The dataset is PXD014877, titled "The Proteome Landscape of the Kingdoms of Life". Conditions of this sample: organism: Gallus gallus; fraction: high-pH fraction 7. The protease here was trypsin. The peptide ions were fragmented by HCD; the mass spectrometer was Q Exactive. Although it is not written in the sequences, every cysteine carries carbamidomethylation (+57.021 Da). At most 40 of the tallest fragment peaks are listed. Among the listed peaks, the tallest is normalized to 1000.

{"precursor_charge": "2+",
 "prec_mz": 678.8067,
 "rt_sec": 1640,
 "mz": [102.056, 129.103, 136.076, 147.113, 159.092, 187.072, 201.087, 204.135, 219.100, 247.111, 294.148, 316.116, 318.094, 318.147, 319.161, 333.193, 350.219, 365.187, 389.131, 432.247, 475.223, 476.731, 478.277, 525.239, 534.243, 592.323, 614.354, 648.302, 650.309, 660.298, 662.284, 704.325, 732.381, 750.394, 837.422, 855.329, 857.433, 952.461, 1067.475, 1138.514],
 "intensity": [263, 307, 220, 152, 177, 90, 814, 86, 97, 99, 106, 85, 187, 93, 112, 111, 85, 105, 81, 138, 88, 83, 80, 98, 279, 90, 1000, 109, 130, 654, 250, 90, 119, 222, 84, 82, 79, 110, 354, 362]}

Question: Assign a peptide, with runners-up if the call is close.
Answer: LVHQNSASDDAEA (prob. 99%)

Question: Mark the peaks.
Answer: 219.100 -> y(2), 350.219 -> b(3), 478.277 -> b(4), 592.323 -> b(5), 750.394 -> b(7), 837.422 -> b(8), 952.461 -> b(9), 476.731 -> b(9)++, 1067.475 -> b(10), 534.243 -> b(10)++, 1138.514 -> b(11), 201.087 -> y(2)-H2O, 732.381 -> b(7)-H2O, 525.239 -> b(10)-H2O++, 316.116 -> internal DAE, 318.094 -> internal SDD, 389.131 -> internal ASDD, 102.056 -> Imm-E